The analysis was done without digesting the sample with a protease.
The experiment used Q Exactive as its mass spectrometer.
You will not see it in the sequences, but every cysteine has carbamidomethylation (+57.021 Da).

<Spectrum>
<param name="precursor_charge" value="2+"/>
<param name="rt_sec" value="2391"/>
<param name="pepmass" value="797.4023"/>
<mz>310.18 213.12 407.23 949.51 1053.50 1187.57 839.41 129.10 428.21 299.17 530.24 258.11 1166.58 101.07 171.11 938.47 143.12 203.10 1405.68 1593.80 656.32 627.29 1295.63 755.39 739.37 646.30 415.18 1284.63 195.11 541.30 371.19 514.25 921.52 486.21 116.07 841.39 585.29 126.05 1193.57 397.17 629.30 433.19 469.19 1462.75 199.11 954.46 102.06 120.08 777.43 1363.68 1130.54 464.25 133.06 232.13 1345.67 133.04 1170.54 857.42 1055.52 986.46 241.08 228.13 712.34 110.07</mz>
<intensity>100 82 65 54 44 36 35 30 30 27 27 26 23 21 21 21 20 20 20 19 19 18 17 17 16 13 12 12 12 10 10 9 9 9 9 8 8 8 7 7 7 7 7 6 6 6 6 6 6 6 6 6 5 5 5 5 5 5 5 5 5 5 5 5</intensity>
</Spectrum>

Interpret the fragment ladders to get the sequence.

Since the precursor at m/z 797.4023 has charge 2+, its neutral mass is 1592.790 Da.

y ladder, starting at 19.018 for water plus a proton, read from the C-terminus:
y1 116.07: +97.05 = P
y2 213.12: +97.05 = P
y3 310.18: +97.06 = P
y4 407.23: +97.05 = P
y5 464.25: +57.02 = G
y(n) 839.41: +375.16 = an unassigned stretch
y(n) 938.47: +99.06 = V
y(n) 1053.50: +115.03 = D
y(n) 1166.58: +113.08 = L/I
y(n) 1295.63: +129.05 = E
Mass difference, last y ion to MH+: 298.17 = an unassigned stretch

b fragments, read from the N-terminus, starting with one proton (1.007):
b2 171.11: +170.10 = a gap (could be A + V, or G + L/I, in either order)
b3 299.17: +128.06 = Q
b4 428.21: +129.04 = E
b5 541.30: +113.09 = L/I
b6 656.32: +115.02 = D
b7 755.39: +99.07 = V
b(n) 1130.54: +375.15 = an unassigned stretch
b(n) 1187.57: +57.03 = G
b(n) 1284.63: +97.06 = P
Delta mass, final b ion to full peptide (MH+ minus water): 291.16 = a gap (could be K + Y, in either order)

These singly charged ions give only part of the sequence: <170.10>QELDV<375.15>GPPPP. L stands for leucine or isoleucine, which have the same mass.

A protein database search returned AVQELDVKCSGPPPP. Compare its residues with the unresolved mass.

AV weighs 170.106, for the gap of 170.10.
KC[Carbamidomethyl]S weighs 375.158, for the gap of 375.15.
Its calculated mass is 1592.787 Da, and the precursor gives 1592.790.

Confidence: confident
Fragment annotation: {"101.07": "imm(Q)", "102.06": "imm(E)", "116.07": "y1", "133.04": "imm(C(cam))", "143.12": "a2", "171.11": "b2", "195.11": "y2-18", "213.12": "y2", "228.13": "internal VQ", "258.11": "internal QE", "299.17": "b3", "310.18": "y3", "371.19": "internal QEL", "407.23": "y4", "428.21": "b4", "433.19": "internal KCSG", "464.25": "y5", "486.21": "internal QELD", "541.30": "b5", "585.29": "b11-18^2", "656.32": "b6", "712.34": "y13^2", "755.39": "b7", "839.41": "y8", "938.47": "y9", "1053.50": "y10", "1130.54": "b10", "1166.58": "y11", "1170.54": "b11-17", "1187.57": "b11", "1284.63": "b12", "1295.63": "y12", "1405.68": "y13-18", "1593.80": "p"}